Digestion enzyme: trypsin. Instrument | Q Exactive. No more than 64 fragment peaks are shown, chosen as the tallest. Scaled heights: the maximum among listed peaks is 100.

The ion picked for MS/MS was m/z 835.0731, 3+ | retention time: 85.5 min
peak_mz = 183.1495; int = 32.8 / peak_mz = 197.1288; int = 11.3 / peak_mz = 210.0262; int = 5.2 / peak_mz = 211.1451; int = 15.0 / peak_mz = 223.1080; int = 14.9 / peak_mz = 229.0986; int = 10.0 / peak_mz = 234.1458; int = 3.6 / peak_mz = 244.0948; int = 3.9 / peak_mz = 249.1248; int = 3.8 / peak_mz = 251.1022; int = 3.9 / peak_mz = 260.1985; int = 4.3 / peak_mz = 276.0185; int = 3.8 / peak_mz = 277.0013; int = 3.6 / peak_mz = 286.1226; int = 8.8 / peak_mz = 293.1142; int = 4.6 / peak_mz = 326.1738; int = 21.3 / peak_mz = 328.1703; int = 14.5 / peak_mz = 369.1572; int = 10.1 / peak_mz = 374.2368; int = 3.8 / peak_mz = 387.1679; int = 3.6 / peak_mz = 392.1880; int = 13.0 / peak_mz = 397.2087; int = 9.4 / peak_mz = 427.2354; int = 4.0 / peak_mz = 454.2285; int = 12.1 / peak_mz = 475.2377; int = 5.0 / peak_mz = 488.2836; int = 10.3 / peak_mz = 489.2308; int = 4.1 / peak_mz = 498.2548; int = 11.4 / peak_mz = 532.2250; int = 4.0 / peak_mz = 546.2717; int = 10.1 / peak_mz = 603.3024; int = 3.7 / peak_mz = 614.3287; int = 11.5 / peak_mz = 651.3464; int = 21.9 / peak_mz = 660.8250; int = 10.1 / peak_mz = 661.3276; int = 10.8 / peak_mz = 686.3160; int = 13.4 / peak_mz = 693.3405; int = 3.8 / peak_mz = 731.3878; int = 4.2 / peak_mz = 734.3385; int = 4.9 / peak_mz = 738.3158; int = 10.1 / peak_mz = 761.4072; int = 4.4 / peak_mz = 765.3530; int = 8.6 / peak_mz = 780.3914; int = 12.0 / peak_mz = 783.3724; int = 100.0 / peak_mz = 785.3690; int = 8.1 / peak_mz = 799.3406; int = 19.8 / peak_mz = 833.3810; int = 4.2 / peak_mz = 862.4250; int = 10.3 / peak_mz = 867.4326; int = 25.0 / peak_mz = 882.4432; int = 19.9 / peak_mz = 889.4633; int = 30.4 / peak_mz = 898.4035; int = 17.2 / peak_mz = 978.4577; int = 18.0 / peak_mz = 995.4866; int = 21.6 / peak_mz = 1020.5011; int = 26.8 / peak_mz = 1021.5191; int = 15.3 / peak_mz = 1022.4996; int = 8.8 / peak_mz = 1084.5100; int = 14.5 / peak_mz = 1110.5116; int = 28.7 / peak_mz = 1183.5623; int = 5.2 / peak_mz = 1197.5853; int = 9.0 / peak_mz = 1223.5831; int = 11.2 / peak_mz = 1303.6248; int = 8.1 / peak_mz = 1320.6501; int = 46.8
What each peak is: 260.1985: y2, 374.2368: y3, 488.2836: y4, 651.3464: y5, 326.1738: y5²⁺, 780.3914: y6, 867.4326: y7, 995.4866: y8, 1110.5116: y9, 1223.5831: y10, 1320.6501: y11, 660.8250: y11²⁺, 614.3287: b6, 761.4072: b7, 889.4633: b9, 1020.5011: b10, 1183.5623: b11, 862.4250: b16²⁺, 978.4577: y8-NH3, 489.2308: y8-H2O²⁺, 603.3024: y10-H2O²⁺, 1303.6248: y11-NH3, 183.1495: internal PL-CO, 211.1451: internal PL, 244.0948: internal DQ, 293.1142: internal EY, 328.1703: internal PMV, 454.2285: internal PLDQ, 475.2377: internal PMVF, 546.2717: internal PMVFA, 661.3276: y11²⁺ 13C
Peptide: SAKPMVFAGMYPLDQSEYNNLK
Match probability: 99%
Mass error: +2.1 ppm
Explained intensity: 54%
Bond coverage: 14 of 21
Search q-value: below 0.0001